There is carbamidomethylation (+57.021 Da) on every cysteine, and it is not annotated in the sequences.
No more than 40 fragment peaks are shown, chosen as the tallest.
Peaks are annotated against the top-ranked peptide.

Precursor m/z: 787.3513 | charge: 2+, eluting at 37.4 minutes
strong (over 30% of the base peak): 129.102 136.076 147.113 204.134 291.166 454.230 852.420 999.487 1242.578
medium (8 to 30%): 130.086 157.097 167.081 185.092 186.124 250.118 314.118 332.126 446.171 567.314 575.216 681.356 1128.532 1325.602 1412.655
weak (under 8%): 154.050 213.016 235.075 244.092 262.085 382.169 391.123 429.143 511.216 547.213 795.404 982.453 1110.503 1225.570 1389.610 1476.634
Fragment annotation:
ion	m/z
y1-H2O	129.102
y1-NH3	130.086
imm. Y	136.076
y1	147.113
a2	157.097
b2-H2O	167.081
b2	185.092
y2-H2O	186.124
y2	204.134
int(SM(+15.99))	235.075
int(NE)	244.092
int(M(+15.99)N)	262.085
y3	291.166
b3-H2O	314.118
b3	332.126
b4-CH4SO	382.169
b4-NH3	429.143
b4	446.171
y4	454.230
b5-CH4SO	511.216
y5	567.314
b5	575.216
y6	681.356
y7	795.404
y8	852.420
y9-NH3	982.453
y9	999.487
y10	1128.532
y11	1242.578
y12	1389.610
y13	1476.634
Proposed sequence: PSM(+15.99)NEFGNNLYSGK (confidence 0.99)
Mods: oxidation on M3 | Molecular formula: C67H100N18O24S | Cleavages seen: 13 of 13 | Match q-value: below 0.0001 | Source protein: Protein-export membrane protein SecF (secF, A0AAD3ZZW4) | Protein positions: 2-15 | Precursor neutral mass: 1572.688 Da

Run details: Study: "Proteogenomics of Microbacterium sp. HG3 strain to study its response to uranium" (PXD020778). Taxonomy: Microbacterium sp. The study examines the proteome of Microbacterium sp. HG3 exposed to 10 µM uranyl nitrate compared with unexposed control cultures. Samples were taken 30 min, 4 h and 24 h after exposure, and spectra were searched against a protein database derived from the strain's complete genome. Experimental condition: strain: HG3. The enzyme used for digestion was trypsin. MS/MS acquired on Q Exactive HF.